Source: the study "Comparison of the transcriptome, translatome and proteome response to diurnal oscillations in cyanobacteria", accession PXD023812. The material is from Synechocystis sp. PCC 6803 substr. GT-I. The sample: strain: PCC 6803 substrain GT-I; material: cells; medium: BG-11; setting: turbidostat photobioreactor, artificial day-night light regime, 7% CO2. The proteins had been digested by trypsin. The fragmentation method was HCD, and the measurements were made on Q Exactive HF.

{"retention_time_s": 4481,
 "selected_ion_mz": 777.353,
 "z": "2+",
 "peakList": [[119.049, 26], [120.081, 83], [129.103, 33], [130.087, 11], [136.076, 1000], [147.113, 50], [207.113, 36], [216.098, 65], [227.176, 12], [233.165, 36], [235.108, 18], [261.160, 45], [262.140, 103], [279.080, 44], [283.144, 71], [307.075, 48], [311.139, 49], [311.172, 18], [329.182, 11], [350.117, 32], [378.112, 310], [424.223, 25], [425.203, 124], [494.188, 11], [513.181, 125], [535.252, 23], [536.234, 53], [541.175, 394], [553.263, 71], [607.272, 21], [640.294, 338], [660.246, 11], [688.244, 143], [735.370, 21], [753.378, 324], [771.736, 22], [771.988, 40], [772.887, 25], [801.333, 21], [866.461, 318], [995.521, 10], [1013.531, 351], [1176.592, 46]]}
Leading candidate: C(pyrocam)YAYFLLSQYDK - likely
Precursor neutral mass: 1552.691 Da
Marked peaks:
120.081,imm. F
129.103,y1-H2O+
130.087,y1-NH3+
136.076,imm. Y
147.113,y1+
207.113,internal YA-CO
216.098,internal SQ
227.176,internal LL
233.165,internal FL-CO
235.108,internal YA
261.160,internal FL
262.140,y2+
279.080,a2+
283.144,internal YF-CO
307.075,b2+
311.139,internal YF
311.172,internal LSQ-H2O
329.182,internal LSQ
350.117,a3+
378.112,b3+
424.223,internal YFL
425.203,y3+
494.188,internal SQYD
513.181,a4+
535.252,y4-H2O+
536.234,y4-NH3+
541.175,b4+
553.263,y4+
640.294,y5+
660.246,a5+
688.244,b5+
735.370,y6-H2O+
753.378,y6+
801.333,b6+
866.461,y7+
995.521,y8-H2O+
1013.531,y8+
1176.592,y9+